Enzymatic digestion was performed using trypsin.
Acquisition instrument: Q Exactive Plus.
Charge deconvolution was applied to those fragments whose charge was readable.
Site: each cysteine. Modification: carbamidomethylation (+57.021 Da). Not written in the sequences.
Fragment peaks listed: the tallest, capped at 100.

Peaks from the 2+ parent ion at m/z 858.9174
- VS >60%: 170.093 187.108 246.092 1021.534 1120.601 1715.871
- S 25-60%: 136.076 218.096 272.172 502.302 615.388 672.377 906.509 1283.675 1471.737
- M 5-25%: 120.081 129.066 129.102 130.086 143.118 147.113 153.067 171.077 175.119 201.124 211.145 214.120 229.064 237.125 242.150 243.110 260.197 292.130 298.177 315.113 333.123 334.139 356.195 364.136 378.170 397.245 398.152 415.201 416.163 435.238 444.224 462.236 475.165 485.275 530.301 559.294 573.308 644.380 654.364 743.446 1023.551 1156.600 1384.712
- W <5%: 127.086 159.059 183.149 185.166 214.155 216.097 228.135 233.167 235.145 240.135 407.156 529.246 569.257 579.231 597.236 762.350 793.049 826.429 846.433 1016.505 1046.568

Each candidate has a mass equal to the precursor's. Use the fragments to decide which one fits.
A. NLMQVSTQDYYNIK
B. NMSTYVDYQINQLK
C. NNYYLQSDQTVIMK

(B)

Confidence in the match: 99%
Identified fragments:
129.10 → y1-H2O
130.09 → y1-NH3
136.08 → Y immonium
147.11 → y1
214.16 → int QI-CO
218.10 → a2
228.14 → int IN
229.06 → b2-NH3
242.15 → int QI
243.11 → int NQ
246.09 → b2
260.20 → y2
292.13 → int YQ
315.11 → b3-H2O
333.12 → b3
356.20 → int QIN
378.17 → int YVD
407.16 → int DYQ
416.16 → b4-H2O
485.28 → y4-NH3
502.30 → y4
579.23 → b5-H2O
597.24 → b5
615.39 → y5
743.45 → y6
906.51 → y7
1021.53 → y8
1120.60 → y9
1283.68 → y10
1384.71 → y11
1471.74 → y12